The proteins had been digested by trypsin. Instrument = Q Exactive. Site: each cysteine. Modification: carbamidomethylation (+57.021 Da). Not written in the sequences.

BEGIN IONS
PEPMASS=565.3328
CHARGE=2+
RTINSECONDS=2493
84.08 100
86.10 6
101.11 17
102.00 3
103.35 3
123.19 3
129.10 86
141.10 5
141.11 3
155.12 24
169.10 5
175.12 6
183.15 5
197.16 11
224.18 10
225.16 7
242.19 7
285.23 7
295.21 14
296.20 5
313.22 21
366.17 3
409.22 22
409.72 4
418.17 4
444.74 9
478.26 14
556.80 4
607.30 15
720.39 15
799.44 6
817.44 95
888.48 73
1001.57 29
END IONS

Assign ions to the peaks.
175.12 -> y1 | 478.26 -> y4 | 607.30 -> y5 | 720.39 -> y6 | 817.44 -> y7 | 409.22 -> y7^2+ | 888.48 -> y8 | 444.74 -> y8^2+ | 1001.57 -> y9 | 242.19 -> b2 | 313.22 -> b3 | 799.44 -> y7-H2O | 224.18 -> b2-H2O | 225.16 -> b2-NH3 | 295.21 -> b3-H2O | 296.20 -> b3-NH3 | 101.11 -> a1 | 285.23 -> a3 | 141.10 -> internal-AP-CO | 169.10 -> internal-AP | 84.08 -> K-NH3 immonium | 86.10 -> L/I immonium

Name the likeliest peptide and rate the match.
1) KLAPIETTTR (prob. 0.99)